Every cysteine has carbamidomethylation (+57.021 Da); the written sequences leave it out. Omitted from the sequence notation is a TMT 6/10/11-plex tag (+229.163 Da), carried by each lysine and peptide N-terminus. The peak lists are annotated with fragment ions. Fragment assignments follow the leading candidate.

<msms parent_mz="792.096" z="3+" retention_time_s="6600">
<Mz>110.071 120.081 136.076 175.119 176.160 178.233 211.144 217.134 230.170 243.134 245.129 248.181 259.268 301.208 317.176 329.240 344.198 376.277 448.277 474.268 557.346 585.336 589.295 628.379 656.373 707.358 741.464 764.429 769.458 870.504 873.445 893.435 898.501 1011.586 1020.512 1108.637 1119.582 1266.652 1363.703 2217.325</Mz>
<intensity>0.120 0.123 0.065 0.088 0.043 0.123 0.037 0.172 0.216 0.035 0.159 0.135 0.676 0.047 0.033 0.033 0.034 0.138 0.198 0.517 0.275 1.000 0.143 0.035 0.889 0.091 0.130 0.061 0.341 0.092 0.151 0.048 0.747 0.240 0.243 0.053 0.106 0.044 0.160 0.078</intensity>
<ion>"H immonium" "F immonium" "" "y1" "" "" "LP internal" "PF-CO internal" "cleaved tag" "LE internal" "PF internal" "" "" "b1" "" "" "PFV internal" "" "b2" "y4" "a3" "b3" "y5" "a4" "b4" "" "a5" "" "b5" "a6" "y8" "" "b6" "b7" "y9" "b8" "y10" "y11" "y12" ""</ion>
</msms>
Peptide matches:
  AFHALELPFVFGNLDGLER | firm
Modified residues: only the fixed ones
Chemical formula: C109[13C]4H169N26[15N]O29
Matched intensity: 81%
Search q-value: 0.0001
Protein: Para-nitrobenzyl esterase (pnbA, P37967)
Location: 397-415
Organism: Bacillus subtilis
Order not shown by the fragments: G12-L14, G16-E18

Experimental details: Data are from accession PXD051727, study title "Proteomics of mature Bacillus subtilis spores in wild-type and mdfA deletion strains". Sample: Bacillus subtilis PY79. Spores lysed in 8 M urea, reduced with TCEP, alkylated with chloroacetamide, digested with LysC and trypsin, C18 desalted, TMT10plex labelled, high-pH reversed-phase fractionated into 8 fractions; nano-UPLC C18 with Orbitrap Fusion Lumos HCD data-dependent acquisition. Recorded for this sample: strain: PY79; material: mature spores; extract: high pH reversed-phase peptide fraction; fraction: 6. Protease for the digest: trypsin.